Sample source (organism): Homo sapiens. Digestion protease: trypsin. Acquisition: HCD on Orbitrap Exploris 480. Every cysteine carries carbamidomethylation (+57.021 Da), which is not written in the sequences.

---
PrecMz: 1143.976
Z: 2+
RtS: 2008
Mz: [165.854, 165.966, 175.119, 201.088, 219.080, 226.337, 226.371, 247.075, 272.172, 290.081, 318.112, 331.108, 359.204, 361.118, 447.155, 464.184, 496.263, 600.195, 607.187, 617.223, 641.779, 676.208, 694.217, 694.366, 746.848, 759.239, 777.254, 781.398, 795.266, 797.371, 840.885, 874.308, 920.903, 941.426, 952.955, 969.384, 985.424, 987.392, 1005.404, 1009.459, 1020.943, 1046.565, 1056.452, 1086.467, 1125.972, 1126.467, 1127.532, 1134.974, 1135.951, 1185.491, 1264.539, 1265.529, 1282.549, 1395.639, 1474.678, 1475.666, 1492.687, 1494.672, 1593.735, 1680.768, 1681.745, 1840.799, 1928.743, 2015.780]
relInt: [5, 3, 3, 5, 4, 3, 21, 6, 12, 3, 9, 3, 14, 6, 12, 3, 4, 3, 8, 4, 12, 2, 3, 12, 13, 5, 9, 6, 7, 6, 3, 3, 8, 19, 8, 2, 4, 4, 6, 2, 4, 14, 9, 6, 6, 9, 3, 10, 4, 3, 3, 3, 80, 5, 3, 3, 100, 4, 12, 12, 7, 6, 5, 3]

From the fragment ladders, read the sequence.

Precursor m/z 1143.976 at 2+ works out to 2285.937 Da neutral mass.

y series from the C-terminal end, starting value H2O + H+ (19.018):
y1 175.119: +156.101 = R
y2 272.172: +97.053 = P
y3 359.204: +87.032 = S
y4 496.263: +137.059 = H
y6 694.366: +198.103 = a gap consistent with P + T
y7 781.398: +87.032 = S
y8 941.426: +160.028 = C(+57.02)
y9 1056.452: +115.026 = D
y10 1185.491: +129.039 = E
y11 1282.549: +97.058 = P
y12 1395.639: +113.090 = L/I
y13 1492.687: +97.048 = P
y14 1593.735: +101.048 = T
y15 1680.768: +87.033 = S
y16 1840.799: +160.031 = C(+57.02)
Difference between MH+ and the last y ion: 446.15 = a stretch that the mass alone does not identify

b series (read from the N-terminus; start 1.007, a proton):
b2 247.075: +246.068 = a gap consistent with D + M
b3 318.112: +71.037 = A
b4 447.155: +129.043 = E
b5 607.187: +160.032 = C(+57.02)
b6 694.217: +87.030 = S
b7 795.266: +101.049 = T
b9 1005.404: +210.138 = a gap consistent with L/I + P
b? 1928.743: +923.339 = a stretch that the mass alone does not identify
b? 2015.780: +87.037 = S
Gap from the last b ion to MH+ - H2O: 253.15 = a gap consistent with P + R

Partial sequence: [246.068 Da]AECSTPLPEDCS[198.103 Da]HSPR. I and L are not distinguished.

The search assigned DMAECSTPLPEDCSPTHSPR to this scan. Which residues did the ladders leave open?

Gap 246.068 -> DM (246.067)
Gap 198.103 -> PT (198.100)
Total: 2285.935 Da calculated, 2285.937 Da from the precursor.

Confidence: near certain
Labelled peaks:
175.119 → y1
201.088 → int. AE
219.080 → a2
247.075 → b2
272.172 → y2
290.081 → int. EC
318.112 → b3
359.204 → y3
361.118 → int. AEC
447.155 → b4
496.263 → y4
607.187 → b5
641.779 → y11++
676.208 → b6-H2O
694.217 → b6
694.366 → y6
746.848 → y13++
777.254 → b7-H2O
781.398 → y7
795.266 → b7
797.371 → y14++
840.885 → y15++
874.308 → b8-H2O
920.903 → y16++
941.426 → y8
985.424 → y17++
987.392 → b9-H2O
1005.404 → b9
1020.943 → y18++
1056.452 → y9
1086.467 → y19++
1134.974 → prec-H2O++
1185.491 → y10
1264.539 → y11-H2O
1265.529 → y11-NH3
1282.549 → y11
1395.639 → y12
1474.678 → y13-H2O
1475.666 → y13-NH3
1492.687 → y13
1593.735 → y14
1680.768 → y15
1840.799 → y16
1928.743 → b17
2015.780 → b18